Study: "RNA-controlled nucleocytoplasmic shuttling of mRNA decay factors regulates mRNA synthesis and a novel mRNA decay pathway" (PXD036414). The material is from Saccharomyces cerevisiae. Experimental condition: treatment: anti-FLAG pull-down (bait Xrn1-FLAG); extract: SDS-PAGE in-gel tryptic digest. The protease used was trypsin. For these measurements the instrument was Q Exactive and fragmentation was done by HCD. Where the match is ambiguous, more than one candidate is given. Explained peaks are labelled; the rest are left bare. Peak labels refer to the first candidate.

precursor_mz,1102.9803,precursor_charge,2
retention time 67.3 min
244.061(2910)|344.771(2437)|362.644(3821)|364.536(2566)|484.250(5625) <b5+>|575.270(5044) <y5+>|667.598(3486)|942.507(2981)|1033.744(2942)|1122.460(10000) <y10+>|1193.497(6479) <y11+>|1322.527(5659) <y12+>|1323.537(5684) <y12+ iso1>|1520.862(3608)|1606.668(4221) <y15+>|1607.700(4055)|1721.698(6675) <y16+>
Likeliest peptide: GQANIDGNIEASTDDEANNEK
How sure: fairly high
Also possible: none
Molecular formula: C86H137N27O41
Precursor error: -0.2 ppm
Explained intensity: 63%
Bond coverage: 6 of 20
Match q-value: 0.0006
Taxon: Saccharomyces cerevisiae
Residues the ladder does not order: G1-I5, G7-I9, S12-E16, A17-K21